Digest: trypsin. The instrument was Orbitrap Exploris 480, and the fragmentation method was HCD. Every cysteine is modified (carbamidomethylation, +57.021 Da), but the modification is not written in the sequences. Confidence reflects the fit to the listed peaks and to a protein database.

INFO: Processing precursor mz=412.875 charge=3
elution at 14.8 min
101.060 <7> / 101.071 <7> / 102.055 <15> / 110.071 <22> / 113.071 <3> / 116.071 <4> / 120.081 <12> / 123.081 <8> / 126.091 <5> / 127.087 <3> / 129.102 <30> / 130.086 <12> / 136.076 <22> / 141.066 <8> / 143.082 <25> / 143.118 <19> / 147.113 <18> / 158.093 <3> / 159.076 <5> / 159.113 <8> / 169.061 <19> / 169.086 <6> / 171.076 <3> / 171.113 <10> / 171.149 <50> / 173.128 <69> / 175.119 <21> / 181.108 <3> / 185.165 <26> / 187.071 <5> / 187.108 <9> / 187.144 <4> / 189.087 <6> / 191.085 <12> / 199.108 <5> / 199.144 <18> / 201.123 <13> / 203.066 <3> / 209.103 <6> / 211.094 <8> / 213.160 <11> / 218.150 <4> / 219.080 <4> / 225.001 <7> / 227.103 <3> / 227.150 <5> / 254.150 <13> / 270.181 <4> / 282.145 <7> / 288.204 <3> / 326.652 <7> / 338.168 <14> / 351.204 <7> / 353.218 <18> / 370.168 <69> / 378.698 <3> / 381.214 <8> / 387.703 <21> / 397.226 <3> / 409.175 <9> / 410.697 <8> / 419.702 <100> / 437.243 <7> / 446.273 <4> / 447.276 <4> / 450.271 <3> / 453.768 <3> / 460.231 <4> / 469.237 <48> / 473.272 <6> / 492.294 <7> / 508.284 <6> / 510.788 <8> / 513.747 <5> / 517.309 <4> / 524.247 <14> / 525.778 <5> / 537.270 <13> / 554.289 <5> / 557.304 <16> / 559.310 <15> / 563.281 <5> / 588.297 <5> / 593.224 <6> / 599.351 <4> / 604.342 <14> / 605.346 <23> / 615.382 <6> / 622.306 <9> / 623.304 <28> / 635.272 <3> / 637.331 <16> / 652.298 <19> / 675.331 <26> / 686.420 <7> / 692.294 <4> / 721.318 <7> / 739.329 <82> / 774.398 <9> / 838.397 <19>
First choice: EGLVVSDKM[+15.9949]DK (high)
Chemical formula: C51H89N13O20S; Cleavages seen: 9 of 10; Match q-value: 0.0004; Residues whose order the peaks leave open: M9-D10
Marked peaks: 102.055 is a1, 129.102 is y1-H2O, 130.086 is y1-NH3, 147.113 is y1, 159.076 is a2, 169.061 is b2-H2O, 187.071 is b2, 270.181 is internal-GLV, 282.145 is b3-H2O, 326.652 is y5++, 338.168 is y6-CH4SO++, 370.168 is y6++, 381.214 is b4-H2O, 387.703 is y7-CH4SO++, 409.175 is y3, 410.697 is y7-H2O++, 419.702 is y7++, 460.231 is y8-H2O++, 469.237 is y8++, 473.272 is y4-CH4SO, 525.778 is y9++, 537.270 is y4, 554.289 is y10++, 588.297 is y5-CH4SO, 635.272 is y5-NH3, 652.298 is y5, 675.331 is y6-CH4SO, 721.318 is y6-H2O, 739.329 is y6, 774.398 is y7-CH4SO, 838.397 is y7